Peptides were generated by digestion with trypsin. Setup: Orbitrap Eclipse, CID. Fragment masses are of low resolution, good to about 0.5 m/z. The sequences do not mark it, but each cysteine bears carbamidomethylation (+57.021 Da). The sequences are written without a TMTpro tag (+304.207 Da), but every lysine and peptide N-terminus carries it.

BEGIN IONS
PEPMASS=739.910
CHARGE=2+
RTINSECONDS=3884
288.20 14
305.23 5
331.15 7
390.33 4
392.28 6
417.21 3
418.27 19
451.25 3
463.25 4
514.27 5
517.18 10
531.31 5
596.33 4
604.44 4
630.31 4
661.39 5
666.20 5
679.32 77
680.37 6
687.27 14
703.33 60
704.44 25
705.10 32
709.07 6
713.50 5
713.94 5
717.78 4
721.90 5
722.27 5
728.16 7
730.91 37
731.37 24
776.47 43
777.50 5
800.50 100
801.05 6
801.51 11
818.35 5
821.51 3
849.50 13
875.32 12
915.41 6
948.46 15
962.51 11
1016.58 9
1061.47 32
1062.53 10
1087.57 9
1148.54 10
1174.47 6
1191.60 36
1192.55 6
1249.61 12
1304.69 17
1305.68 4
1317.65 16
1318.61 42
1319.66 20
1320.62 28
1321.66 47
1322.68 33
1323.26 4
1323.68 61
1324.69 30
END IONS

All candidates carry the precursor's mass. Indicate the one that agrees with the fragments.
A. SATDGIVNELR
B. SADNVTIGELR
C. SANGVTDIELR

Candidate A: SATDGIVNELR. In terms of matched b and y ions, the counts are 16 for A, 10 for B and 10 for C.

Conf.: confident, 99%
Peak labels: {"y7": 800.50, "b4": 679.32, "p-H2O++": 730.91, "b9": 1191.60, "b10": 1304.69, "b7": 948.46, "y2": 288.20, "b6": 849.50, "y9": 1016.58, "y10": 1087.57, "b1": 392.28, "b9 M+1": 1192.55, "b4 M+1": 680.37, "y8": 915.41, "y4-NH3": 514.27, "b4-H2O": 661.39, "y4": 531.31, "b10 M+1": 1305.68, "y5": 630.31, "b2": 463.25, "y3": 417.21, "a6": 821.51}